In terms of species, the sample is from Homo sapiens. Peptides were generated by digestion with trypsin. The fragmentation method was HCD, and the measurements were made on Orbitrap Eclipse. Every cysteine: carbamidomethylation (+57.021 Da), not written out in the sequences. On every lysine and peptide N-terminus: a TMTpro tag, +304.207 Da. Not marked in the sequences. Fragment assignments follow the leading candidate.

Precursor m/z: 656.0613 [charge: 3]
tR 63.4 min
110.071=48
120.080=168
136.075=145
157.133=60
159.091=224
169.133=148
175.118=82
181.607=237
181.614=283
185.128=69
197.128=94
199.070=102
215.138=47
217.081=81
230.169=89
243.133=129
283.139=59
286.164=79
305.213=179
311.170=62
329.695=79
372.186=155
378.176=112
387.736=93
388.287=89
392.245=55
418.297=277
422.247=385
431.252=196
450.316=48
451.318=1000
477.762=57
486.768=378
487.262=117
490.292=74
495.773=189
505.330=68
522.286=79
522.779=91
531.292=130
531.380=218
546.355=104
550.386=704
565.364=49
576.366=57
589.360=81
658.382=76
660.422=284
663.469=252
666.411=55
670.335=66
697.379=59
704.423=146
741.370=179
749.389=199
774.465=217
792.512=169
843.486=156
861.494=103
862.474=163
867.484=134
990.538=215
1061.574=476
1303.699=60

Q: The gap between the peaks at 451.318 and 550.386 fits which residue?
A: The residue matching the gap of 99.068 is valine (V), residue mass 99.068.

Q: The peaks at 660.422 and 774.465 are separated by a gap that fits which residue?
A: Peak-to-peak difference 114.043; matches asparagine (N), residue mass 114.043.

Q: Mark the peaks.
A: 451.318 is y(1) | 550.386 is y(2) | 1061.574 is b(7) | 660.422 is b(3) | 418.297 is b(1) | 663.469 is y(3) | 531.380 is b(2) | 774.465 is b(4) | 990.538 is b(6) | 305.213 is whole tag | 792.512 is y(4) | 843.486 is b(5)-H2O | 243.133 is internal LE | 861.494 is b(5) | 199.070 is internal SE-H2O | 217.081 is internal SE | 185.128 is internal AL | 1303.699 is b(9) | 157.133 is internal AL-CO | 215.138 is internal LE-CO

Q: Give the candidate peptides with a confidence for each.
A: ILENSEALELVK
Estimated probability: 0.99

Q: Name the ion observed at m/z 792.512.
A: m/z 792.512: y(4), the last 4 residues (ELVK), charge 1+.

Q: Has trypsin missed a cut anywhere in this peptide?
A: None present.